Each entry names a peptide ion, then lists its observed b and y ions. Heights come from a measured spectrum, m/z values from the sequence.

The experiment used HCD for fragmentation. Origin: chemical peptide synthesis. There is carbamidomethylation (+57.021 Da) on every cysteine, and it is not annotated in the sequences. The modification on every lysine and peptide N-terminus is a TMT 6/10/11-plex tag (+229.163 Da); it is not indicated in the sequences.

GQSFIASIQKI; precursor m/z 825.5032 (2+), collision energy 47
mz=287.192 int=52 <b(1)>, mz=415.250 int=60 <b(2)>, mz=489.360 int=26 <y(2)>
mz=502.282 int=90 <b(3)>, mz=617.418 int=18 <y(3)>, mz=649.351 int=100 <b(4)>
mz=730.502 int=3 <y(4)>, mz=762.435 int=50 <b(5)>, mz=817.534 int=8 <y(5)>
mz=833.472 int=35 <b(6)>, mz=888.572 int=6 <y(6)>, mz=920.504 int=23 <b(7)>
mz=1033.588 int=3 <b(8)>

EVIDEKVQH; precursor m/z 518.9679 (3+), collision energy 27
mz=156.077 int=100 <y(1)>, mz=435.256 int=17 <y(5)++>, mz=586.850 int=50 <b(6)++>
mz=636.384 int=67 <b(7)++>, mz=686.392 int=33 <b(4)>, mz=700.414 int=100 <b(8)++>

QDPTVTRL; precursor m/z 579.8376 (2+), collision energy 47
mz=132.102 int=2 <y(1)>, mz=288.203 int=5 <y(2)>, mz=358.229 int=29 <b(1)>
mz=389.251 int=5 <y(3)>, mz=473.256 int=100 <b(2)>, mz=488.319 int=3 <y(4)>
mz=570.308 int=7 <b(3)>, mz=589.367 int=2 <y(5)>, mz=671.356 int=27 <b(4)>
mz=686.420 int=70 <y(6)>, mz=770.425 int=6 <b(5)>, mz=801.446 int=2 <y(7)>
mz=871.472 int=1 <b(6)>

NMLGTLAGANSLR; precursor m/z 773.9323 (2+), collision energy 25
mz=175.119 int=57 <y(1)>, mz=288.203 int=10 <y(2)>, mz=344.213 int=51 <b(1)>
mz=375.235 int=13 <y(3)>, mz=475.254 int=67 <b(2)>, mz=489.278 int=6 <y(4)>
mz=560.315 int=5 <y(5)>, mz=588.338 int=75 <b(3)>, mz=617.337 int=38 <y(6)>
mz=645.359 int=24 <b(4)>, mz=688.374 int=53 <y(7)>, mz=746.407 int=66 <b(5)>
mz=859.491 int=42 <b(6)>, mz=902.505 int=16 <y(9)>, mz=930.528 int=49 <b(7)>
mz=959.527 int=100 <y(10)>, mz=987.549 int=17 <b(8)>, mz=1058.587 int=20 <b(9)>
mz=1072.611 int=63 <y(11)>, mz=1172.630 int=16 <b(10)>, mz=1203.651 int=43 <y(12)>
mz=1259.661 int=9 <b(11)>, mz=1372.746 int=28 <b(12)>

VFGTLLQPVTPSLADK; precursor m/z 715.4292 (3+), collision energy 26
mz=329.239 int=2 <b(1)>, mz=376.276 int=18 <y(1)>, mz=430.258 int=48 <y(6)++>
mz=480.782 int=25 <y(7)++>, mz=491.303 int=16 <y(2)>, mz=533.328 int=2 <b(3)>
mz=562.340 int=24 <y(3)>, mz=578.842 int=51 <y(9)++>, mz=634.376 int=11 <b(4)>
mz=642.872 int=4 <y(10)++>, mz=675.424 int=6 <y(4)>, mz=747.460 int=46 <b(5)>
mz=762.456 int=7 <y(5)>, mz=859.509 int=86 <y(6)>, mz=960.556 int=33 <y(7)>
mz=988.603 int=100 <b(7)>, mz=1059.625 int=4 <y(8)>, mz=1156.677 int=39 <y(9)>
mz=1184.724 int=10 <b(9)>, mz=1285.772 int=18 <b(10)>

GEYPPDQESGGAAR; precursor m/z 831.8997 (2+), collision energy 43
mz=175.119 int=36 <y(1)>, mz=246.156 int=4 <y(2)>, mz=287.192 int=25 <b(1)>
mz=317.193 int=3 <y(3)>, mz=374.215 int=6 <y(4)>, mz=416.234 int=100 <b(2)>
mz=431.236 int=10 <y(5)>, mz=518.268 int=31 <y(6)>, mz=579.298 int=62 <b(3)>
mz=647.311 int=16 <y(7)>, mz=676.350 int=7 <b(4)>, mz=775.369 int=2 <y(8)>
mz=888.430 int=17 <b(6)>, mz=1016.489 int=1 <b(7)>, mz=1084.502 int=1 <y(11)>

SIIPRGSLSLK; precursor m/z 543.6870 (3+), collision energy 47
mz=317.202 int=59 <b(1)>, mz=376.276 int=49 <y(1)>, mz=398.766 int=6 <b(5)++>
mz=427.276 int=2 <b(6)++>, mz=430.286 int=100 <b(2)>, mz=470.793 int=2 <b(7)++>
mz=489.360 int=20 <y(2)>, mz=527.335 int=2 <b(8)++>, mz=543.370 int=77 <b(3)>
mz=543.845 int=6 <y(8)++>, mz=570.851 int=4 <b(9)++>, mz=576.392 int=32 <y(3)>
mz=600.387 int=2 <y(9)++>, mz=627.393 int=2 <b(10)++>, mz=656.929 int=2 <y(10)++>
mz=689.476 int=7 <y(4)>, mz=776.508 int=4 <y(5)>, mz=796.524 int=1 <b(5)>
mz=833.529 int=9 <y(6)>, mz=1086.683 int=2 <y(8)>, mz=1140.694 int=1 <b(9)>

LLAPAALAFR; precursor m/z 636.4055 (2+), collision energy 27
mz=175.119 int=55 <y(1)>, mz=322.187 int=3 <y(2)>, mz=343.254 int=100 <b(1)>
mz=393.224 int=4 <y(3)>, mz=456.338 int=65 <b(2)>, mz=506.309 int=3 <y(4)>
mz=527.375 int=87 <b(3)>, mz=577.346 int=3 <y(5)>, mz=648.383 int=3 <y(6)>
mz=745.436 int=73 <y(7)>, mz=766.502 int=26 <b(6)>, mz=816.473 int=44 <y(8)>
mz=879.586 int=17 <b(7)>, mz=929.557 int=62 <y(9)>, mz=950.624 int=23 <b(8)>
mz=1097.692 int=18 <b(9)>

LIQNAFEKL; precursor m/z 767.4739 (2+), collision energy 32
mz=343.254 int=100 <b(1)>, mz=456.338 int=65 <b(2)>, mz=489.360 int=39 <y(2)>
mz=584.397 int=31 <b(3)>, mz=618.402 int=18 <y(3)>, mz=698.440 int=20 <b(4)>
mz=701.927 int=50 <b(8)++>, mz=765.471 int=27 <y(4)>, mz=769.477 int=23 <b(5)>
mz=836.508 int=16 <y(5)>, mz=916.545 int=10 <b(6)>, mz=950.551 int=23 <y(6)>
mz=1045.588 int=15 <b(7)>, mz=1078.609 int=29 <y(7)>, mz=1191.693 int=26 <y(8)>

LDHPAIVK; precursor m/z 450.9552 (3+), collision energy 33
mz=298.174 int=22 <b(3)++>, mz=343.254 int=4 <b(1)>, mz=346.700 int=14 <b(4)++>
mz=376.276 int=47 <y(1)>, mz=378.763 int=22 <y(5)++>, mz=382.219 int=51 <b(5)++>
mz=438.761 int=8 <b(6)++>, mz=458.281 int=63 <b(2)>, mz=475.344 int=77 <y(2)>
mz=488.295 int=1 <b(7)++>, mz=588.428 int=68 <y(3)>, mz=595.340 int=100 <b(3)>
mz=659.465 int=31 <y(4)>, mz=756.518 int=8 <y(5)>, mz=763.430 int=2 <b(5)>

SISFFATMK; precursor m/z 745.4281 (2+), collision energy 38
mz=317.202 int=100 <b(1)>, mz=376.276 int=90 <y(1)>, mz=430.286 int=62 <b(2)>
mz=507.316 int=41 <y(2)>, mz=517.318 int=68 <b(3)>, mz=608.364 int=52 <y(3)>
mz=664.387 int=58 <b(4)>, mz=679.401 int=55 <y(4)>, mz=811.455 int=50 <b(5)>
mz=826.469 int=45 <y(5)>, mz=882.492 int=46 <b(6)>, mz=973.538 int=25 <y(6)>
mz=983.540 int=29 <b(7)>, mz=1060.570 int=44 <y(7)>, mz=1114.580 int=12 <b(8)>
mz=1173.654 int=13 <y(8)>